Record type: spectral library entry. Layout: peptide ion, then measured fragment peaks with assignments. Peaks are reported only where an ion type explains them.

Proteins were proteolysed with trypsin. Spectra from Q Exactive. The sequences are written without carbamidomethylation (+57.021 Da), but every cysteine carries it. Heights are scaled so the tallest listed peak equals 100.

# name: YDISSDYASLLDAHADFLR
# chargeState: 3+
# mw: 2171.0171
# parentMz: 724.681
Mass & height (%) & ion \\
110.072 & 8 & imm(H) \\
136.076 & 100 & imm(Y) \\
173.129 & 4 & internal-IS-CO \\
175.119 & 9 & y1 \\
201.124 & 18 & internal-IS \\
207.113 & 8 & internal-YA-CO \\
235.108 & 8 & internal-YA \\
251.103 & 29 & a2 \\
272.088 & 8 & internal-SSD-H2O \\
279.098 & 33 & b2 \\
290.099 & 16 & internal-SSD \\
435.272 & 17 & y3 \\
621.336 & 10 & y5 \\
758.397 & 9 & y6 \\
829.431 & 20 & y7 \\
944.462 & 22 & y8 \\
1057.546 & 14 & y9 \\
1170.628 & 7 & y10 \\
1257.661 & 12 & y11 \\
END
Estimated probability: 99%

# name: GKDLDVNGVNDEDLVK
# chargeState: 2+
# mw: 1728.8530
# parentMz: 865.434
Mass & height (%) & ion \\
129.102 & 100 & y1-H2O \\
130.086 & 30 & y1-NH3 \\
147.113 & 36 & y1 \\
169.097 & 11 & b2-NH3 \\
186.124 & 43 & b2 \\
201.123 & 19 & internal-DL-CO \\
214.119 & 5 & internal-VN \\
229.118 & 16 & internal-DL \\
230.077 & 6 & internal-ND \\
245.077 & 7 & internal-DE \\
246.181 & 19 & y2 \\
271.140 & 11 & internal-VNG \\
283.140 & 23 & b3-H2O \\
301.151 & 46 & b3 \\
344.146 & 18 & internal-DLD \\
359.120 & 5 & internal-NDE \\
359.265 & 13 & y3 \\
360.104 & 7 & internal-DED \\
386.167 & 9 & internal-DVNG \\
386.239 & 14 & a4 \\
414.234 & 14 & b4 \\
474.147 & 17 & internal-NDED \\
474.293 & 15 & y4 \\
529.261 & 16 & b5 \\
603.333 & 13 & y5 \\
628.330 & 10 & b6 \\
832.407 & 15 & y7 \\
931.470 & 5 & y8 \\
988.492 & 19 & y9 \\
1085.509 & 7 & y10-NH3 \\
1102.536 & 15 & y10 \\
1201.607 & 10 & y11 \\
1316.639 & 12 & y12 \\
1371.598 & 7 & b13 \\
END
Estimated probability: 99%